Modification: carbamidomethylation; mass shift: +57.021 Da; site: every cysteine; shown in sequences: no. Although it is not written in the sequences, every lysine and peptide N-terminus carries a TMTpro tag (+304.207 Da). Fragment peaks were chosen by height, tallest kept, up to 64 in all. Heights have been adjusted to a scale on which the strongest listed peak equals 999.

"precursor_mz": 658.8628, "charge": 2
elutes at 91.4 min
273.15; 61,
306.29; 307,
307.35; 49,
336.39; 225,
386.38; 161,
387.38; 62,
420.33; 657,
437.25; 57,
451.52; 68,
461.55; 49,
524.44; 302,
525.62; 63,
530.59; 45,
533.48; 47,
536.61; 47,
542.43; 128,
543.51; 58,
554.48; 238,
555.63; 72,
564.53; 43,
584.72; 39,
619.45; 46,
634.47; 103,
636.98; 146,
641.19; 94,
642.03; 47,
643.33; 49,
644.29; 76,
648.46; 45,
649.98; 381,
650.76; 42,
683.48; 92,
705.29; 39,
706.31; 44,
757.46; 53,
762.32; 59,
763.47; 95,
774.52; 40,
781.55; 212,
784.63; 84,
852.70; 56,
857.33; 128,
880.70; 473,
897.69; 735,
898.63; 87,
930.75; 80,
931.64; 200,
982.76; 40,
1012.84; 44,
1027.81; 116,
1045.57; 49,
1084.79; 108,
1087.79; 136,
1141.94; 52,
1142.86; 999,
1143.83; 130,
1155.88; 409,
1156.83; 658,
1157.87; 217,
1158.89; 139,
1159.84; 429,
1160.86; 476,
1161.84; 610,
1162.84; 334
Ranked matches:
- DLTFVFDR - very high
Molecular formula: C55[13C]7H94N12[15N]2O17
Monoisotopic mass: 1315.7097 Da
Error: +1.0 ppm
Bonds covered: 7 of 7
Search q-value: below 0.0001
Measured neutral mass: 1315.711 Da
Order taken from the database: none
Peak assignments:
| m/z | ion |
|---|---|
| 420.33 | b1 |
| 437.25 | y3 |
| 533.48 | b2 |
| 536.61 | y4 |
| 634.47 | b3 |
| 649.98 | precursor-18^2 |
| 683.48 | y5 |
| 763.47 | b4-18 |
| 781.55 | b4 |
| 784.63 | y6 |
| 852.70 | a5 |
| 880.70 | b5 |
| 897.69 | y7 |
| 898.63 | y7 iso1 |
| 1027.81 | b6 |
| 1142.86 | b7 |
| 1143.83 | b7 iso1 |

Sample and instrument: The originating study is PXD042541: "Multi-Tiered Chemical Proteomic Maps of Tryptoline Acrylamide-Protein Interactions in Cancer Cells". In terms of species, the sample is from Homo sapiens. Sample conditions: strain: Ramos; material: cells. The proteins were cleaved with trypsin. Peptide fragmentation: CID. Fragments were measured at unit resolution, so match them within 0.5 m/z.